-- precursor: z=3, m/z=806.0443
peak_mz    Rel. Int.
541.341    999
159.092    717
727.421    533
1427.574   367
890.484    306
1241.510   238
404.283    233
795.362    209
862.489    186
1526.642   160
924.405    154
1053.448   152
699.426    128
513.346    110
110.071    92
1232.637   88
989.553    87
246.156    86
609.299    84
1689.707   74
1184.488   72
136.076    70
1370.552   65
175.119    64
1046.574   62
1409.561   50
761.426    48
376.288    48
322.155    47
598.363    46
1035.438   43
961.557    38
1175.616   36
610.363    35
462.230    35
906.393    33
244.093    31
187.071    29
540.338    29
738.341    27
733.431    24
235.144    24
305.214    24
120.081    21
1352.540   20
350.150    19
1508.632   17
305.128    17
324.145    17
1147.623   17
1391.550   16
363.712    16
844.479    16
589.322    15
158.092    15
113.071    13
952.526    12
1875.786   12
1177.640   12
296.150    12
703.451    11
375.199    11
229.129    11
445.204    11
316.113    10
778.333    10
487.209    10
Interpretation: (tmtpro)-VHWYVGEGMEEGEFSEAR, secure, 99%
Modifications: a TMTpro tag on the N-terminus
Elemental formula: C101[13C]7H155N25[15N]2O34S
Matched intensity: 95%
Bond coverage: 17 of 17
Interpreted peaks: 110.071: imm H; 120.081: imm F; 136.076: imm Y; 158.092: y1-NH3; 159.092: imm W; 175.119: y1; 187.071: internal-GE; 229.129: y2-NH3; 244.093: internal-GEG; 246.156: y2; 296.150: y5-H2O 2+; 305.214: tag ion; 316.113: internal-EEG; 322.155: internal-WY-CO; 324.145: internal-HW; 350.150: internal-WY; 375.199: y3; 376.288: a1; 404.283: b1; 445.204: y4-NH3; 462.230: y4; 487.209: internal-HWY; 513.346: a2; 541.341: b2; 609.299: y5; 699.426: a3; 727.421: b3; 738.341: y6; 778.333: y7-NH3; 795.362: y7; 862.489: a4; 890.484: b4; 906.393: y8-H2O; 924.405: y8; 961.557: a5; 989.553: b5; 1035.438: y9-H2O; 1046.574: b6; 1053.448: y9; 1147.623: a7; 1175.616: b7; 1184.488: y10; 1232.637: b8; 1241.510: y11; 1352.540: y12-H2O; 1370.552: y12; 1409.561: y13-H2O; 1427.574: y13; 1508.632: y14-H2O; 1526.642: y14; 1689.707: y15; 1875.786: y16

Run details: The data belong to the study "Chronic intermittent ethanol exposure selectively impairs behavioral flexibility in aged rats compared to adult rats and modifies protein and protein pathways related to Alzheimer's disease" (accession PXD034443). In terms of species, the sample is from Rattus norvegicus. The sample: material: hippocampus; time: young adult (8 weeks old at start); tmt mix: ethanol gavage and water gavage rats; fraction: 18. Digestion enzyme: trypsin. The instrument was Q Exactive HF.